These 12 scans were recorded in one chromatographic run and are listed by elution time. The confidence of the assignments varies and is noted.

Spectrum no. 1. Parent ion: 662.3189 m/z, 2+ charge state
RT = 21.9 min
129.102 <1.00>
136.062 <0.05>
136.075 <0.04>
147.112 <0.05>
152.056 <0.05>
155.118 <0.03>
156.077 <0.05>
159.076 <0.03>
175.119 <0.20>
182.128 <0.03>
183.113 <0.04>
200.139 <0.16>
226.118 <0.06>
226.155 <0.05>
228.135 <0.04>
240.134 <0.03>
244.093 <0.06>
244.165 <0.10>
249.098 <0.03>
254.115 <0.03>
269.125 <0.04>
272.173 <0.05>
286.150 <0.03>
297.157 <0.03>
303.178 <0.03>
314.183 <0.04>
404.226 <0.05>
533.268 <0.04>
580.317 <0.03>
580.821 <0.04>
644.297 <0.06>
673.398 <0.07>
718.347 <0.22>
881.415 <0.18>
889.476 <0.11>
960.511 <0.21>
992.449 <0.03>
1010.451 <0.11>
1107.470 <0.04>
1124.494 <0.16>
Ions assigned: 175.119 y1, 303.178 y3, 404.226 y4, 533.268 y5, 718.347 y7, 881.415 y8, 1010.451 y9, 1124.494 y10, 200.139 b2, 314.183 b3, 286.150 y3-NH3, 644.297 y6-NH3, 992.449 y9-H2O, 1107.470 y10-NH3, 182.128 b2-H2O, 183.113 b2-NH3, 297.157 b3-NH3, 159.076 internal TG, 244.093 internal NE, 136.075 imm. Y
Candidate sequences:
  AKNEYGQETGAR: 99%
Theoretical neutral mass: 1322.6215 Da | Measured neutral mass: 1322.623 Da

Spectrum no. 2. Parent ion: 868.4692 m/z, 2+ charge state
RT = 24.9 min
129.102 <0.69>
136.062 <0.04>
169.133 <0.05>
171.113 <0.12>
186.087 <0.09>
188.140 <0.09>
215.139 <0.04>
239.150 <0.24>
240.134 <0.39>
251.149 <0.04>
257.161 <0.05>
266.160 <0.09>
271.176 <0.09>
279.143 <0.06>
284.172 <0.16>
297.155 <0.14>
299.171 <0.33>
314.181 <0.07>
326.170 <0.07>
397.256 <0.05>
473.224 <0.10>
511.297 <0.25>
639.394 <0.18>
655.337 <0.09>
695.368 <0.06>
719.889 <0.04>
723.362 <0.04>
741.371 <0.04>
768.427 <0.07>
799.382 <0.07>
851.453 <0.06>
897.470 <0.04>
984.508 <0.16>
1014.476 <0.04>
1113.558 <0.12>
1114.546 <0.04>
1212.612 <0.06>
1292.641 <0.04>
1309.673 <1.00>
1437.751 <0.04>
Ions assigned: 511.297 y5, 639.394 y6, 768.427 y7, 897.470 y8, 984.508 y9, 1113.558 y10, 1212.612 y11, 1309.673 y12, 655.337 y12^2, 1437.751 y13, 171.113 b2, 299.171 b3, 1292.641 y12-NH3, 271.176 a3, 186.087 internal GQ, 257.161 internal QK, 314.181 internal GQK, 326.170 internal PVE
Candidate sequences:
  LGQKPVESEEKPARPA: 99%
Theoretical neutral mass: 1734.9264 Da | Measured neutral mass: 1734.924 Da

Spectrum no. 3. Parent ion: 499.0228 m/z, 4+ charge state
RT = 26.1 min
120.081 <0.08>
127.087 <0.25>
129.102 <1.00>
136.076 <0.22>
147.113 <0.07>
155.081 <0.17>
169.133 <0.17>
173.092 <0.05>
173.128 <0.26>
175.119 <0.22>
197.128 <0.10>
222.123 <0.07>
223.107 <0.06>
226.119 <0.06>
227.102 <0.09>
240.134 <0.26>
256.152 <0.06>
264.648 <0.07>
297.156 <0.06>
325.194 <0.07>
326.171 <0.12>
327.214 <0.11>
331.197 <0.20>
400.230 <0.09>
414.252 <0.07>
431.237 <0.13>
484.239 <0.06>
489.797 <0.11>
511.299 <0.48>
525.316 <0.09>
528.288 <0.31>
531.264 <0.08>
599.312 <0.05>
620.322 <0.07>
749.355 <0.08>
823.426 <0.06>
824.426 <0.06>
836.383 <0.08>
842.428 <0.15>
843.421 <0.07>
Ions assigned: 414.252 y4, 511.299 y5, 256.152 y5^2, 484.239 y9-NH3^2, 240.134 b2-H2O
Candidate sequences:
  EKLGQKPVESEEKPARPA: 60%
  other: 40%
Measured neutral mass: 1992.062 Da

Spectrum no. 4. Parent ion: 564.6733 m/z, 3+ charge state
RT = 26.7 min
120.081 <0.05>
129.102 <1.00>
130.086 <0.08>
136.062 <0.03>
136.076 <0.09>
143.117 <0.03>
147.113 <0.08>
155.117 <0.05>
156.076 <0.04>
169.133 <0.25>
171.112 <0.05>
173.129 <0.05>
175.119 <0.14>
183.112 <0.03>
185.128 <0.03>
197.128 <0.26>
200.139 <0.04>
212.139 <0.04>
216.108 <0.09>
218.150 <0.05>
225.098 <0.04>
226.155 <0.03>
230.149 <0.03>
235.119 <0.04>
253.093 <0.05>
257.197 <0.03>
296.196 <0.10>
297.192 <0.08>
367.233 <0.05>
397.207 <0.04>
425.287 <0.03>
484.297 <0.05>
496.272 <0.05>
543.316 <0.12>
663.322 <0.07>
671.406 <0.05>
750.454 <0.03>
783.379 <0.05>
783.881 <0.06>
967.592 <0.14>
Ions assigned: 147.113 y1, 218.150 y2, 543.316 y5, 671.406 y6, 967.592 y9, 484.297 y9^2, 230.149 b2, 129.102 y1-H2O, 130.086 y1-NH3, 200.139 y2-H2O, 212.139 b2-H2O
Candidate sequences:
  TKPVVAEPAKKPVEAK: 90%
Theoretical neutral mass: 1690.9982 Da | Measured neutral mass: 1690.998 Da

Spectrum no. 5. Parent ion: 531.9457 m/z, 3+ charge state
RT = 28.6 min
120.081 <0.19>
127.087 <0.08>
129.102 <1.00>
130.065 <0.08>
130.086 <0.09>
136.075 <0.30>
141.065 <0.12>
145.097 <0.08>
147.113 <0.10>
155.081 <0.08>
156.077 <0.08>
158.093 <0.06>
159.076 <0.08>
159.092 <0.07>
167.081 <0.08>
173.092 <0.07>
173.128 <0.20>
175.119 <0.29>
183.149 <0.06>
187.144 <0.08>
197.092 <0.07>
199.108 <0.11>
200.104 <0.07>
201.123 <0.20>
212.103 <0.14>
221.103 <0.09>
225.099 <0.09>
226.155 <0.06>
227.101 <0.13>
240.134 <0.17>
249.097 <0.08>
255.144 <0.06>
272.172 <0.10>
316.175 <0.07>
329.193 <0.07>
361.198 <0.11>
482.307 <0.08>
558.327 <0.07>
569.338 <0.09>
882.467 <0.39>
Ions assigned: 175.119 y1, 272.172 y2, 482.307 y4, 569.338 y5, 882.467 y8, 159.076 b2, 158.093 y1-NH3, 255.144 y2-NH3, 141.065 b2-H2O, 212.103 b3-H2O
Candidate sequences:
  GTAQPEKPSESPLPR: 90%
Theoretical neutral mass: 1592.8158 Da | Measured neutral mass: 1592.815 Da

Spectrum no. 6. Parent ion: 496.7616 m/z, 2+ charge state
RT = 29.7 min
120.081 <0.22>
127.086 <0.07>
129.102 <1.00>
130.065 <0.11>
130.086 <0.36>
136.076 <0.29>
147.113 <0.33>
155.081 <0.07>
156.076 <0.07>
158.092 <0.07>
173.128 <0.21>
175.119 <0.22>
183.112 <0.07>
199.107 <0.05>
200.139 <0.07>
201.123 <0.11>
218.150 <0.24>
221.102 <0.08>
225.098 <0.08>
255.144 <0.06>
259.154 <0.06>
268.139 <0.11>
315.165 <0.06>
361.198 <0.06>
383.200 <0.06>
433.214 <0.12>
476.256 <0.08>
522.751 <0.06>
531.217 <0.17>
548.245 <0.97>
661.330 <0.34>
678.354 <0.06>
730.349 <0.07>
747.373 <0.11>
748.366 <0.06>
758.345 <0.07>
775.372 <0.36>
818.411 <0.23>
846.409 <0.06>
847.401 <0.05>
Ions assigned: 147.113 y1, 218.150 y2, 433.214 b3, 548.245 b4, 661.330 b5, 775.372 b6, 846.409 b7, 129.102 y1-H2O, 130.086 y1-NH3, 200.139 y2-H2O, 201.123 y2-NH3, 315.165 y3-NH3, 531.217 b4-NH3, 758.345 b6-NH3, 747.373 a6, 818.411 a7, 120.081 imm. F
Candidate sequences:
  RFEDLNAK: 99%
Theoretical neutral mass: 991.5087 Da | Measured neutral mass: 991.509 Da

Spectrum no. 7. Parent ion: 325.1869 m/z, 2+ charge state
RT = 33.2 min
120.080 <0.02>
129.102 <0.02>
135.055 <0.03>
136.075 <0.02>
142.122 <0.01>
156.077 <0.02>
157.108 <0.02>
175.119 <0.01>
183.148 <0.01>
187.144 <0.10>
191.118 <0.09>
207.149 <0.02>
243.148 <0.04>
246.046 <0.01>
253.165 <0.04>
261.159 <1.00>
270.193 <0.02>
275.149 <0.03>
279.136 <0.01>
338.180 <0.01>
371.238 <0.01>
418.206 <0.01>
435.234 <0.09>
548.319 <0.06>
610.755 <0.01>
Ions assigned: none made
Candidate sequences: not identified
Measured neutral mass: 648.359 Da

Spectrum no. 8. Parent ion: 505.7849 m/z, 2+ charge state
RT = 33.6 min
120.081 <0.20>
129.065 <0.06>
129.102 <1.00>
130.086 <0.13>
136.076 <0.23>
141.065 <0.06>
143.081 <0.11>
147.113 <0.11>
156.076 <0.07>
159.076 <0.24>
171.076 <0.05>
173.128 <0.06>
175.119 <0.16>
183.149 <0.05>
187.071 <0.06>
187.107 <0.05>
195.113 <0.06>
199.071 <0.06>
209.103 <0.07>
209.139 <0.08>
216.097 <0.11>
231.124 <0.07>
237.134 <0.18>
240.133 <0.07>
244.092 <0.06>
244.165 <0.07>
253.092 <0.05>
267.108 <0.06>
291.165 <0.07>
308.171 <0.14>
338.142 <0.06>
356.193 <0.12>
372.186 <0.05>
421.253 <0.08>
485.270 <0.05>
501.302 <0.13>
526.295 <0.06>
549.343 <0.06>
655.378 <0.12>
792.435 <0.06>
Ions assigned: 356.193 y3, 526.295 y5, 244.092 b2, 372.186 b3, 485.270 b4, 655.378 b6, 792.435 b7, 216.097 a2
Candidate sequences:
  NEKIAVHVT: 65%
  other: 35%
Measured neutral mass: 1009.555 Da

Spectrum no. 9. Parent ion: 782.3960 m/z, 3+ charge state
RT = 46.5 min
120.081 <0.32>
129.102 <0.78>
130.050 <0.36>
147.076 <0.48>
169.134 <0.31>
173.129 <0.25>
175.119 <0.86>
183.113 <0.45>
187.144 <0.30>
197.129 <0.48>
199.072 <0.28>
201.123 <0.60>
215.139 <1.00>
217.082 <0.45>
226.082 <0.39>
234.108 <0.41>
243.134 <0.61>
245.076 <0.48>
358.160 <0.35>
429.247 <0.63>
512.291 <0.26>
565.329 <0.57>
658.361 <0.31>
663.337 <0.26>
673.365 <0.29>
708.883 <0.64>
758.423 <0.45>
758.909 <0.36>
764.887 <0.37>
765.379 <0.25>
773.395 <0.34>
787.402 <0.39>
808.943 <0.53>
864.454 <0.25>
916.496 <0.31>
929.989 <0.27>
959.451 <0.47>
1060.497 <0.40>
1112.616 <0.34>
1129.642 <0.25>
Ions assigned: 175.119 y1, 1129.642 y10, 565.329 y10^2, 673.365 y12^2, 708.883 y13^2, 758.423 y14^2, 808.943 y15^2, 929.989 y17^2, 243.134 b2, 358.160 b3, 512.291 y4-NH3, 916.496 y8-NH3, 1112.616 y10-NH3, 864.454 y16-NH3^2, 215.139 a2, 169.134 internal PV-CO, 173.129 internal TV-CO, 183.113 internal TV-H2O, 197.129 internal PV, 199.072 internal SE-H2O, 201.123 internal TV, 217.082 internal SE, 245.076 internal ED, 120.081 imm. F
Candidate sequences:
  IEDENQTVASEPVFSVAPTRR: 90%
Theoretical neutral mass: 2344.1659 Da | Measured neutral mass: 2344.166 Da

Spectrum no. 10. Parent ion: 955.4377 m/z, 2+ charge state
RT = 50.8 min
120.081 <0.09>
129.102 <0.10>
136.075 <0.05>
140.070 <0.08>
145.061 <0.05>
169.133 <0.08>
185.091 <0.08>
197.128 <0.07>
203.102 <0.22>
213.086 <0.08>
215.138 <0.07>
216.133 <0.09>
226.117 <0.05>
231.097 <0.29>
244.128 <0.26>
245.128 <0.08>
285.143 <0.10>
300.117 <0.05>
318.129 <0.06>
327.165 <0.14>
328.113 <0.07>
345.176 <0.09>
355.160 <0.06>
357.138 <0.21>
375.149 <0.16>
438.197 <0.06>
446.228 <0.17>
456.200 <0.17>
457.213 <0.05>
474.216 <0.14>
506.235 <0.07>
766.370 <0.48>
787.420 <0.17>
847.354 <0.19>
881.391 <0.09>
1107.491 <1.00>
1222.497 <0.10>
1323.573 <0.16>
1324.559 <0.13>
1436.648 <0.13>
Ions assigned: 766.370 y6, 881.391 y7, 1107.491 y9, 1323.573 y11, 1436.648 y12, 231.097 b2, 318.129 b3, 375.149 b4, 474.216 b5, 213.086 b2-H2O, 300.117 b3-H2O, 357.138 b4-H2O, 456.200 b5-H2O, 203.102 a2, 145.061 internal SG, 197.128 internal IT-H2O, 215.138 internal IT, 226.117 internal SGV-H2O, 244.128 internal SGV, 506.235 internal DSRF, 120.081 imm. F
Candidate sequences:
  TESGVITDPEDSRFDLE: 99%
Theoretical neutral mass: 1908.8589 Da | Measured neutral mass: 1908.861 Da

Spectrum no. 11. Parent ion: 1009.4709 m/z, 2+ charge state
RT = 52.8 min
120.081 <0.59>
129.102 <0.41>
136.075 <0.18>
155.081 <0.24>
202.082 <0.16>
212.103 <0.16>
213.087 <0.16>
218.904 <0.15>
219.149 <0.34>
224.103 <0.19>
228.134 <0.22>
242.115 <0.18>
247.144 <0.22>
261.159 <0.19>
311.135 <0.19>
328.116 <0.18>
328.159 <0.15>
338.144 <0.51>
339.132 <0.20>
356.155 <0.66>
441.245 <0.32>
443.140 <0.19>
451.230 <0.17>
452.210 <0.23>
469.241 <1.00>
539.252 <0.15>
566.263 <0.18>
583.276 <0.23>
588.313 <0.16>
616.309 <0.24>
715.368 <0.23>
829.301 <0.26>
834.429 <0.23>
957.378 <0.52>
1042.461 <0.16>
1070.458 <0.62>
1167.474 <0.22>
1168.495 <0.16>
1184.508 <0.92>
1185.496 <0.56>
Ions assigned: 834.429 y8, 957.378 b9, 1070.458 b10, 1184.508 b11, 1167.474 b11-NH3, 224.103 internal PGS-H2O, 242.115 internal PGS, 328.116 internal PDD, 356.155 internal NPGS, 443.140 internal PDDD, 469.241 internal PGSNL, 616.309 internal PGSNLF, 120.081 imm. F
Candidate sequences:
  KPDDDEEGAINPGSNLFVT: 60%
  other: 40%
Measured neutral mass: 2016.927 Da

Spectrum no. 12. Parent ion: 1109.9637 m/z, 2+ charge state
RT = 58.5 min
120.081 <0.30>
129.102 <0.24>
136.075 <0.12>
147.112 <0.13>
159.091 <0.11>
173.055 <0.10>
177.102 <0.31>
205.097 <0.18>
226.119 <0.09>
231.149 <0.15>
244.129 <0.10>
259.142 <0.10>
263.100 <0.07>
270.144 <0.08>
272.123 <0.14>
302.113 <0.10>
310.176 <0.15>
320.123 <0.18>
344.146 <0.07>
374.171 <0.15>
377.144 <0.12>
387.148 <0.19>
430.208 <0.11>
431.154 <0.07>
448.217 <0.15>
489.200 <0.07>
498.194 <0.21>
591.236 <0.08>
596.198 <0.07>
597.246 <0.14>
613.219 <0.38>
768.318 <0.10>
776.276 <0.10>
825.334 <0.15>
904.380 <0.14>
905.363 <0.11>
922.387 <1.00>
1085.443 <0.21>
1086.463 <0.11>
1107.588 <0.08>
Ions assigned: 147.112 y1, 310.176 y2, 597.246 y5, 768.318 y7, 825.334 y8, 922.387 y9, 1085.443 y10, 205.097 b2, 320.123 b3, 377.144 b4, 591.236 b6, 129.102 y1-H2O, 904.380 y9-H2O, 905.363 y9-NH3, 302.113 b3-H2O, 177.102 a2, 173.055 internal DG, 263.100 internal FD, 272.123 internal DGV, 344.146 internal DID, 387.148 internal DGVD, 431.154 internal DWE, 498.194 internal PGGNGD, 120.081 imm. F, 136.075 imm. Y, 159.091 imm. W
Candidate sequences:
  GFDGVDIDWEYPGGNGDDYK: 99%
Theoretical neutral mass: 2217.9127 Da | Measured neutral mass: 2217.913 Da

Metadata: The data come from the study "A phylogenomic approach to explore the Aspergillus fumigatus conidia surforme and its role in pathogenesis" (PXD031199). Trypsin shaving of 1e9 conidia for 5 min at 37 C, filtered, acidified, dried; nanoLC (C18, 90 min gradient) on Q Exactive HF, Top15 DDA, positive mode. Sample conditions: material: conidial surface peptides (trypsin shaving); medium: potato dextrose agar. Protease used: trypsin. Which instrument? Q Exactive HF.